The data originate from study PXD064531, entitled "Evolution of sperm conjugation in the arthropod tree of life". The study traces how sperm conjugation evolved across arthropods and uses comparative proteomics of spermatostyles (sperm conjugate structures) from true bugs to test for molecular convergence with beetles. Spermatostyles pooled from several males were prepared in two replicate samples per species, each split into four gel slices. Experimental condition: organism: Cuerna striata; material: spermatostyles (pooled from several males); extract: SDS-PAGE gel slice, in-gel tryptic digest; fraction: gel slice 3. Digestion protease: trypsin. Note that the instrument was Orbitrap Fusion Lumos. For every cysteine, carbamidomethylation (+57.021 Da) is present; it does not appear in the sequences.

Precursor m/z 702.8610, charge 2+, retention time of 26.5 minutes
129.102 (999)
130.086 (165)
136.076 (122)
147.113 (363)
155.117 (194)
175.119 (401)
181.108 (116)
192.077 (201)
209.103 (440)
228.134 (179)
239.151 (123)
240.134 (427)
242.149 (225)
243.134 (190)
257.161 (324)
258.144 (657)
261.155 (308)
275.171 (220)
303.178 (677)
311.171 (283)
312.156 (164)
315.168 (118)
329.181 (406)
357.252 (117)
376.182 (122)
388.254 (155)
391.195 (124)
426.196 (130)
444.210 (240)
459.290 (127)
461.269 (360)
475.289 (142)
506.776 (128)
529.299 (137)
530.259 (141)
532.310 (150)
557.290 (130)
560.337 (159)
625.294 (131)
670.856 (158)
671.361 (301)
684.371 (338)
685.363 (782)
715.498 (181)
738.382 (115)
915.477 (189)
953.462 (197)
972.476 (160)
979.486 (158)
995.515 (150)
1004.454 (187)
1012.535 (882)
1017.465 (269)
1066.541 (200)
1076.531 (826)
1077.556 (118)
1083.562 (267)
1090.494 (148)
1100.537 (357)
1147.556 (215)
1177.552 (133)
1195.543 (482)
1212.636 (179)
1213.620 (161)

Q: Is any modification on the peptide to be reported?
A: Yes. Modification entry: oxidation on M6.

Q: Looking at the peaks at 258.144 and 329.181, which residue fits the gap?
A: The separation is 71.037, consistent with alanine (A) at residue mass 71.037.

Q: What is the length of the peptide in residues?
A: Residue count: 13.

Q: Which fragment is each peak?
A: 147.113 = y1 +K; 275.171 = y2 +Q; 388.254 = y3 +L; 459.290 = y4 +A; 560.337 = y5 +T; 979.486 = y9; 1076.531 = y10 +P; 258.144 = b2 +KE; 329.181 = b3 +A; 1017.465 = b10; 129.102 = y1-H2O; 130.086 = y1-NH3; 257.161 = y2-H2O; 1012.535 = y10-CH4SO; 530.259 = y10-NH3 2+; 240.134 = b2-H2O; 311.171 = b3-H2O; 312.156 = b3-NH3; 953.462 = b10-CH4SO; 670.856 = prec-CH4SO 2+

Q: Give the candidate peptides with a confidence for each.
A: KEAPGM[Oxidation]NTTALQK
Est. probability: 0.99

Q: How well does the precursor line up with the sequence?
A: The m/z calculates to 702.8612, so the error is -0.3 ppm.